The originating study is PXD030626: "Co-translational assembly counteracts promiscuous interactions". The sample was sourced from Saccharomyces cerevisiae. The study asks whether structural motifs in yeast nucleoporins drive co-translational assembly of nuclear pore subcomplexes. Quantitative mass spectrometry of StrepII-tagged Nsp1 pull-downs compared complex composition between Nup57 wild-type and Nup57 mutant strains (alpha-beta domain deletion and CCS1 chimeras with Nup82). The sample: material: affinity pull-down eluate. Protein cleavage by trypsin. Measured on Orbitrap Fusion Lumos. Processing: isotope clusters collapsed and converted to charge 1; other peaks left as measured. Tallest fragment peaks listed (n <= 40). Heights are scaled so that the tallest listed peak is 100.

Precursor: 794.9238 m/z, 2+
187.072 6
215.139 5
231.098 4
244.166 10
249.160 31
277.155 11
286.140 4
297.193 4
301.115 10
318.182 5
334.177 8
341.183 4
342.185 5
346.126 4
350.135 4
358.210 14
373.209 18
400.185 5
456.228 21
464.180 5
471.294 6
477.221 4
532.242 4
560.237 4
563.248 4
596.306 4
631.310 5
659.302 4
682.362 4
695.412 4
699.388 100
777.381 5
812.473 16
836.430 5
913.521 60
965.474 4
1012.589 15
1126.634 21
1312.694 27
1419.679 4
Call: LYGENVTIPMLNPK - 0.99
Modifications: none | Elemental formula: C72H117N17O21S | Precursor error: -0.0 ppm | Intensity explained: 84% | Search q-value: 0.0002 | Species: Saccharomyces cerevisiae | Order not shown by the fragments: L1-Y2, P9-M10, P13-K14
Assigned peaks:
  244.166 y2
  358.210 y3
  471.294 y4
  699.388 y6
  812.473 y7
  913.521 y8
  1012.589 y9
  1126.634 y10
  1312.694 y12
  277.155 b2
  334.177 b3
  777.381 b7
  341.183 y3-NH3
  682.362 y6-NH3
  560.237 b5-NH3
  659.302 b6-NH3
  249.160 a2
  187.072 int(GE)
  215.139 int(TI)
  301.115 int(GEN)
  342.185 int(IPM)
  350.135 int(YGE)
  400.185 int(GENV)
  456.228 int(PMLN)
  464.180 int(YGEN)